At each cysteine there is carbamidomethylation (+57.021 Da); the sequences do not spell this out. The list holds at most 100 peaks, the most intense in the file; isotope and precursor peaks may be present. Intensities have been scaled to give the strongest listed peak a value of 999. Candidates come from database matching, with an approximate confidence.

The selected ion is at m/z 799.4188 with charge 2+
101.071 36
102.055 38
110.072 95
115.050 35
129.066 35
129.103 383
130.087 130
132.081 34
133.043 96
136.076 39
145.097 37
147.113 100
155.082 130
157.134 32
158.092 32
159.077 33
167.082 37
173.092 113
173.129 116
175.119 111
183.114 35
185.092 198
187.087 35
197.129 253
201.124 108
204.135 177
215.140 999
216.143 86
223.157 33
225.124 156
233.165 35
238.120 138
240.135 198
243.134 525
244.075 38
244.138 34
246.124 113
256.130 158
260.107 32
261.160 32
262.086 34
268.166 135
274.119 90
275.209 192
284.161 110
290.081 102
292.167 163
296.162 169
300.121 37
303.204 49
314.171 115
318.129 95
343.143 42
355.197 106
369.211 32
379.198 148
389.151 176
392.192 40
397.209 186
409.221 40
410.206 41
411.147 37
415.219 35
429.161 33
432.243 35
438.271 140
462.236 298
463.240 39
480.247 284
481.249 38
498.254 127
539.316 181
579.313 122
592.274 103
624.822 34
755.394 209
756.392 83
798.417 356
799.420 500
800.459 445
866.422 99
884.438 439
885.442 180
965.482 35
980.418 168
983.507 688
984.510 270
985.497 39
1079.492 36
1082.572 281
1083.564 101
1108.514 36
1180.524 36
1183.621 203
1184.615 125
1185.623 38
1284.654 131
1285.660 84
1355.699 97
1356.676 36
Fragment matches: a1 = 102.06, y1-H2O = 129.10, y1-NH3 = 130.09, imm Y = 136.08, AT-CO internal = 145.10, y1 = 147.11, AT-H2O internal = 155.08, AT internal = 173.09, TV-CO internal = 173.13, TV-H2O internal = 183.11, TV internal = 201.12, a2 = 215.14, a2 isotope = 216.14, b2-H2O = 225.12, b2 = 243.13, b2 isotope = 244.14, y2 = 275.21, YK internal = 292.17, b3-H2O = 296.16, SET-H2O internal = 300.12, b3 = 314.17, SET internal = 318.13, b4-H2O = 397.21, b4 = 415.22, y3 = 438.27, b5-H2O = 498.25, y4 = 539.32, y6 = 755.39, y6 isotope = 756.39, precursor²⁺ = 799.42, y7-H2O = 866.42, y7 = 884.44, y7 isotope = 885.44, y8 = 983.51, y8 isotope = 984.51, y9 = 1082.57, y10 = 1183.62, y10 isotope = 1184.62, y10 2nd isotope = 1185.62, y12 = 1355.70
Suggested sequence: ELATTVVESETYKK (prob. 0.99)
Error: -1.0 ppm; Intensity explained: 57%; Cleavages seen: 11 of 13; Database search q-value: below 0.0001; Organism: Neurospora crassa; Residues the ladder does not order: E1-L2, S9-E10

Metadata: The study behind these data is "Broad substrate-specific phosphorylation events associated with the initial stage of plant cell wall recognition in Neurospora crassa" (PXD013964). The sample comes from Neurospora crassa. Conditions of this sample: strain: FGSC 2489; genotype: wild type; medium: Vogel's salts, pre-grown on 2% sucrose; treatment: cellobiose; dose: 0.5%; time: 2 minute. Enzyme: trypsin. MS instrument: Q Exactive.